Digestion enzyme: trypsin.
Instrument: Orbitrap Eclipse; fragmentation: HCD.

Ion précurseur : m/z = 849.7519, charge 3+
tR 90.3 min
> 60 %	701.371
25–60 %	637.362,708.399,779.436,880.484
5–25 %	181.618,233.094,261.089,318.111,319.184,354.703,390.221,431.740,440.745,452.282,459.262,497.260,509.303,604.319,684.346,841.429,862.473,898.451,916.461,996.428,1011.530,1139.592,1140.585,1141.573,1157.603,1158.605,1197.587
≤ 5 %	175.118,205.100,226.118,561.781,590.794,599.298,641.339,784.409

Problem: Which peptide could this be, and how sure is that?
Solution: (+304.21)-FGQAATMEGIGAIGGT(+79.97)PPAFNR [99%]

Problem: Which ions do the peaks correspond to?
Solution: 175.118 is y(1) | 205.100 is int(TM-CO) | 233.094 is int(TM) | 261.089 is int(ME) | 318.111 is int(MEG) | 452.282 is b(1) | 509.303 is b(2) | 604.319 is y(5) | 637.362 is b(3) | 684.346 is y(6)-NH3 | 701.371 is y(6) | 708.399 is b(4) | 779.436 is b(5) | 784.409 is y(7)-H3PO4 | 841.429 is y(8)-H3PO4 | 862.473 is b(6)-H2O | 880.484 is b(6) | 898.451 is y(9)-H3PO4 | 996.428 is y(9) | 1011.530 is b(7) | 1139.592 is y(12)-H3PO4 | 1197.587 is b(9)

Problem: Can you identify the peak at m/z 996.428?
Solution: The ion y(9) gives the peak at m/z 996.428; it corresponds to the last 9 residues (GGTPPAFNR), charge 1+.

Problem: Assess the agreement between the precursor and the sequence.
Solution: The mass error is +1.0 ppm, as the calculated m/z is 849.7511.

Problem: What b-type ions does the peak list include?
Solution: b1, b2, b3, b4, b5, b6, b7 and b9.